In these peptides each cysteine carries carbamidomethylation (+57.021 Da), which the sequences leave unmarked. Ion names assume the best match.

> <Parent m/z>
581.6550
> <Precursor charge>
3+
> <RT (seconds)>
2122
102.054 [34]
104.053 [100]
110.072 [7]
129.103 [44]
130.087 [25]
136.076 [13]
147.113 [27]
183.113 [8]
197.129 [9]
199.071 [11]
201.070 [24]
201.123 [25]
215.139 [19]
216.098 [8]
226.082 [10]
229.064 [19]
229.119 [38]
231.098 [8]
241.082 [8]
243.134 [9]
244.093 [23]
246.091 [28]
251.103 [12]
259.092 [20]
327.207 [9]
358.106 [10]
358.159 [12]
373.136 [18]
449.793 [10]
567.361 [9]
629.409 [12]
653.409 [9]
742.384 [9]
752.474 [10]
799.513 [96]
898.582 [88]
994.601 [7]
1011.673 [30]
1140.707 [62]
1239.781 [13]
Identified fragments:
147.11,y1
629.41,y5
799.51,y7
898.58,y8
449.79,y8(2+)
1011.67,y9
1140.71,y10
1239.78,y11
246.09,b2
129.10,y1-18
130.09,y1-17
229.06,b2-17
358.11,b3-17
201.12,int. EV-28
215.14,int. EI-28
216.10,int. NE-28
226.08,int. NE-18
229.12,int. EV
231.10,int. EE-28
241.08,int. EE-18
243.13,int. EI
244.09,int. NE
259.09,int. EE
358.16,int. EEV
373.14,int. NEE
102.05,Imm-E
104.05,Imm-M
Ranking:
#1 MNEEVEIVGIRPTKK	0.99
Elemental formula: C75H131N21O24S
Theoretical neutral mass: 1741.9397 Da
Backbone bonds with an ion: 8 of 14
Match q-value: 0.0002
Observed mass: 1741.943 Da

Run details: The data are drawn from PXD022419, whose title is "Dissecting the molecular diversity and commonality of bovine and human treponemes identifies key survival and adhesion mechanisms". Recorded for this sample: organism: Treponema pedis; material: cell pellet. Peptides were produced with trypsin as the protease. Instrument used: Q Exactive.